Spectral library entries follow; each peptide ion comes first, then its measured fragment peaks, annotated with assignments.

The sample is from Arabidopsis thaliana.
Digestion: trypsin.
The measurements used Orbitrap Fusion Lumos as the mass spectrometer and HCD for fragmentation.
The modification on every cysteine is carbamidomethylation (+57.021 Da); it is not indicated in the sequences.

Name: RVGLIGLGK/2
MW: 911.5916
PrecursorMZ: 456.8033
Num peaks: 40
110.071 234
120.081 217
129.102 484 y1-H2O+
130.087 199 y1-NH3+
136.076 126
143.118 269
147.113 399 y1+
153.077 224
171.113 119
175.119 85
181.072 620
186.124 147 y2-H2O+
204.135 451 y2+
209.140 291
234.145 157
235.119 203
237.135 274
244.166 101 y5++
263.114 80
280.141 249
302.150 214
333.214 84
373.224 172
374.240 93 y4+
401.219 170
426.283 93 b4+
435.746 130
448.295 108 parent-NH3++
448.788 83
488.250 84
511.372 81 a5+
539.366 100 b5+
596.389 375 b6+
634.357 999
681.478 316 a7+
709.471 263 b7+
733.424 137
742.447 97
766.494 198 b8+
784.506 89
Assignment confidence: near certain, 99%